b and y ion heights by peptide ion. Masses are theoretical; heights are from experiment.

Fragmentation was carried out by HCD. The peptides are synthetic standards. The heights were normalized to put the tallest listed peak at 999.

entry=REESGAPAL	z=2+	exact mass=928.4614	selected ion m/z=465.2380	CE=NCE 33
# Product m/z | relative abundance | label
132.102 | 130 | y1
203.139 | 40 | y2
300.192 | 190 | y3
315.646 | 20 | b6++
364.172 | 10 | b7++
415.194 | 20 | b3
559.247 | 180 | b5
630.284 | 999 | b6
727.337 | 10 | b7
798.374 | 210 | b8

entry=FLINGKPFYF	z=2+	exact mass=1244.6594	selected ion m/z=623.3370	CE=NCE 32
# Product m/z | relative abundance | label
166.086 | 450 | y1
261.160 | 999 | b2
329.150 | 290 | y2
374.244 | 50 | b3
476.218 | 30 | y3
488.287 | 10 | b4
545.308 | 20 | b5
573.271 | 759 | y4
701.366 | 100 | y5
758.387 | 250 | y6
770.456 | 20 | b7
872.430 | 529 | y7
917.524 | 60 | b8
985.514 | 529 | y8
1080.588 | 40 | b9
1098.598 | 40 | y9

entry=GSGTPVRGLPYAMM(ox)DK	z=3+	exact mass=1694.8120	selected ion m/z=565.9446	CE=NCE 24
# Product m/z | relative abundance | label
145.061 | 70 | b2
147.113 | 20 | y1
303.130 | 140 | b4
413.233 | 80 | b9++
436.188 | 410 | y7++
461.759 | 30 | b10++
540.216 | 50 | y4
611.253 | 120 | y5
648.826 | 20 | y11++
697.352 | 999 | y12++
712.374 | 20 | b8
747.876 | 90 | y13++
774.316 | 80 | y6
776.387 | 400 | y14++
825.458 | 210 | b9
871.369 | 330 | y7

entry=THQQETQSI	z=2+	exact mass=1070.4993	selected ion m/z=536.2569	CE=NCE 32
# Product m/z | relative abundance | label
110.071 | 250 | immonium H
132.102 | 529 | y1
219.134 | 999 | y2
239.114 | 519 | b2
312.640 | 100 | b5++
347.193 | 40 | y3
363.164 | 150 | b6++
367.172 | 320 | b3
470.710 | 70 | b8++
495.231 | 330 | b4
624.274 | 619 | b5
725.321 | 320 | b6
853.380 | 330 | b7
940.412 | 170 | b8

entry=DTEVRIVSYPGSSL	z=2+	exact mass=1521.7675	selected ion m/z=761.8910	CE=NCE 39
# Product m/z | relative abundance | label
132.102 | 260 | y1
217.082 | 80 | b2
219.134 | 490 | y2
306.166 | 80 | y3
346.124 | 230 | b3
363.187 | 30 | y4
445.193 | 120 | b4
450.743 | 10 | b8++
460.240 | 999 | y5
601.294 | 390 | b5
623.304 | 50 | y6
714.378 | 150 | b6
813.446 | 190 | b7
900.479 | 490 | b8
1063.542 | 529 | b9
1078.589 | 40 | y10
1177.658 | 30 | y11
1217.616 | 100 | b11
1304.648 | 40 | b12
1306.700 | 10 | y12

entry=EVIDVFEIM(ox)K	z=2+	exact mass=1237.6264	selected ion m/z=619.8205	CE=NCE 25
# Product m/z | relative abundance | label
147.113 | 70 | y1
229.118 | 689 | b2
294.148 | 100 | y2
342.202 | 80 | b3
407.232 | 140 | y3
457.229 | 120 | b4
505.765 | 250 | y8++
536.275 | 240 | y4
556.298 | 70 | b5
683.343 | 929 | y5
782.412 | 390 | y6
897.439 | 999 | y7
1010.523 | 799 | y8